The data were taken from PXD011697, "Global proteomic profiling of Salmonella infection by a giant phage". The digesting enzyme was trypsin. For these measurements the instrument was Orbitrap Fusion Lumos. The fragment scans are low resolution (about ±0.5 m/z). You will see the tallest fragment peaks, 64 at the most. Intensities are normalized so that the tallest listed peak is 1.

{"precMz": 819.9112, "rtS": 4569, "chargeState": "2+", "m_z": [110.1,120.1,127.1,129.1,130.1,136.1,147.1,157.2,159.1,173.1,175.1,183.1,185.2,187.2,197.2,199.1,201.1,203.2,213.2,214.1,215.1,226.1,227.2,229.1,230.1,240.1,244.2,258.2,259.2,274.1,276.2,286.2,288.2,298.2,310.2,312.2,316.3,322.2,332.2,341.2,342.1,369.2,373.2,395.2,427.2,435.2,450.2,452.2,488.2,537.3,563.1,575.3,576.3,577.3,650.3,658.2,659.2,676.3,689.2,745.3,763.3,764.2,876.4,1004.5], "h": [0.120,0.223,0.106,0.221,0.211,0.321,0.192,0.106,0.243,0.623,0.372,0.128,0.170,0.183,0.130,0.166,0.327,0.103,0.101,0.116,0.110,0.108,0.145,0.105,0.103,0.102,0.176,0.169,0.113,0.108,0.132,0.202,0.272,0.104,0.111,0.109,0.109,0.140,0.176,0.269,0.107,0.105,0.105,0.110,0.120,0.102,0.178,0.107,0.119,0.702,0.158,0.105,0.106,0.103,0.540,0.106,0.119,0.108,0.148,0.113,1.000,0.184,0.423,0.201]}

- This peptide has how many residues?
  Residue count: 14.

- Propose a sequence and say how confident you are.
  - SIDGDM[+15.9949]QIIISQFR, 0.99

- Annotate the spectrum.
  120.1 -> imm. F | 173.1 -> a2 | 175.1 -> y1 | 183.1 -> b2-H2O | 201.1 -> b2 | 288.2 -> a3 | 298.2 -> b3-H2O | 316.3 -> b3 | 322.2 -> y2 | 373.2 -> b4 | 450.2 -> y3 | 488.2 -> b5 | 537.3 -> y4 | 576.3 -> y9(2+) | 650.3 -> y5 | 745.3 -> b7-H2O or y6-H2O | 763.3 -> y6 or b7 | 876.4 -> y7 | 1004.5 -> y8

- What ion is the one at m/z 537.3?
  At m/z 537.3 the ion is y4, which denotes the last 4 residues (SQFR), charge 1+.